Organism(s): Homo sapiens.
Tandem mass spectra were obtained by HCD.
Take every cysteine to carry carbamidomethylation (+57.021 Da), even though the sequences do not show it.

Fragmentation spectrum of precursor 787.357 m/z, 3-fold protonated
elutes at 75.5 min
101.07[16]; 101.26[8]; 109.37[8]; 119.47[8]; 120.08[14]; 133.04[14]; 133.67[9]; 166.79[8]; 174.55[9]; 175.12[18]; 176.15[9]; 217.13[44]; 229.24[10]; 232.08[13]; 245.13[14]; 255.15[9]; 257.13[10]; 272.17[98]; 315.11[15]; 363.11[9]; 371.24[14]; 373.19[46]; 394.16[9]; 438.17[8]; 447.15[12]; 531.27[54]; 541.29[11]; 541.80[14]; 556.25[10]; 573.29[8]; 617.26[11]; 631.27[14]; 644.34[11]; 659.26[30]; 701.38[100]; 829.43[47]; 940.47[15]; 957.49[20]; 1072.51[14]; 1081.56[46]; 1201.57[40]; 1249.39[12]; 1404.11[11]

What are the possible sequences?
ACGPCLQPFQEDQQGLCVPR, probability 0.99

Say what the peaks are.
101.07 imm. Q, 120.08 imm. F, 133.04 imm. C(cam), 175.12 y1, 217.13 internal PF-CO, 232.08 b2, 245.13 internal PF, 255.15 y2-NH3, 257.13 internal QQ, 272.17 y2, 315.11 internal CGP, 371.24 y3, 373.19 internal QPF, 531.27 y4, 617.26 internal PFQED, 631.27 a6, 659.26 b6, 701.38 y6, 829.43 y7, 940.47 y8-NH3, 957.49 y8, 1072.51 y9, 1201.57 y10

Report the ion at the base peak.
The peak at m/z 701.38 is y6: the last 6 residues (GLCVPR), charge 1+.

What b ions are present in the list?
b2 and b6.